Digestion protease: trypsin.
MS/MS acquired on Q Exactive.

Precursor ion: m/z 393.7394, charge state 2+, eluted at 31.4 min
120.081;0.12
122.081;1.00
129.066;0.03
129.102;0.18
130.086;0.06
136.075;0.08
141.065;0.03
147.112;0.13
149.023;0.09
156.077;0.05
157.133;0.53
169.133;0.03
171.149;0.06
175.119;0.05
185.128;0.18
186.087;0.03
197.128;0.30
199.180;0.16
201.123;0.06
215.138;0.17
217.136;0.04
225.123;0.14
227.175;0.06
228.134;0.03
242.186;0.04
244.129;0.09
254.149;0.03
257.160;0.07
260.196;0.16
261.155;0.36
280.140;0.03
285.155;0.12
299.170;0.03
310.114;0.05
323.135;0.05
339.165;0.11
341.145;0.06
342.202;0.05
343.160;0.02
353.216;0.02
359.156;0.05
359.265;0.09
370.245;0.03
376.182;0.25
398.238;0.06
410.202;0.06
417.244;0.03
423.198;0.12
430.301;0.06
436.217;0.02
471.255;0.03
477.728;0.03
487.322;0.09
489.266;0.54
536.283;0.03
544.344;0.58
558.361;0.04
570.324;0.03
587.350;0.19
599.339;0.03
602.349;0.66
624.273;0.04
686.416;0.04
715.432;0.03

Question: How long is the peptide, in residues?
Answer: 7 residues in total.

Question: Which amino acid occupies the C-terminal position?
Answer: It is lysine (K).

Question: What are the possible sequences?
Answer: ALILDNK (prob. 0.99)

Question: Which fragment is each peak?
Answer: 129.102 is y1-H2O, 130.086 is y1-NH3, 147.112 is y1, 157.133 is a2, 185.128 is b2, 244.129 is y2-NH3, 261.155 is y2, 342.202 is ILD internal, 343.160 is LDN internal, 359.156 is y3-NH3, 376.182 is y3, 471.255 is y4-H2O, 489.266 is y4, 602.349 is y5, 715.432 is y6